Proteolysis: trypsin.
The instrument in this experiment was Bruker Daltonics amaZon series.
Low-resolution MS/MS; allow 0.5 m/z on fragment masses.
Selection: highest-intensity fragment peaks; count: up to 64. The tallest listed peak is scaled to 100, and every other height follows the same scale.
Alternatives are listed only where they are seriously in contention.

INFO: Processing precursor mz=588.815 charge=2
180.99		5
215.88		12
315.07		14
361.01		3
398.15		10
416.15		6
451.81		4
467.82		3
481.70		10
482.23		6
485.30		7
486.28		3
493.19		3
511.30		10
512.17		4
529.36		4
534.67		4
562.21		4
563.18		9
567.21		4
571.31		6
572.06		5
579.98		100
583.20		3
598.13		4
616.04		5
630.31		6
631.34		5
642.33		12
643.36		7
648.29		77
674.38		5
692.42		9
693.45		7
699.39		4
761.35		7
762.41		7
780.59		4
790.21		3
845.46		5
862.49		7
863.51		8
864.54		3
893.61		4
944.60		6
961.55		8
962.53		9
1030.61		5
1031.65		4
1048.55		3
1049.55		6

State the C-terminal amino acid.
It is lysine (K).

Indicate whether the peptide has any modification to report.
No, none.

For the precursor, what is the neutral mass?
Multiplying (m/z − 1.00728) by 2 gives a neutral mass of 1175.615 Da.

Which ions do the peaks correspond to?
[(579.98, "precursor-H2O 2+"), (648.29, "y6"), (315.07, "b3"), (215.88, "b2"), (398.15, "y4 or b4-H2O"), (511.30, "b5-H2O"), (481.70, "y9 2+"), (692.42, "b6"), (961.55, "y9"), (762.41, "b7-NH3"), (862.49, "y8"), (485.30, "y5"), (416.15, "b4"), (630.31, "y6-H2O"), (674.38, "b6-H2O"), (1030.61, "b10"), (845.46, "y8-NH3"), (529.36, "b5"), (1031.65, "b10 iso1"), (893.61, "b9")]

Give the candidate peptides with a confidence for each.
SQVTLYSGGHK
Confidence in the match: 99%

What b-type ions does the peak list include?
b2, b3, b4, b5, b6, b9 and b10.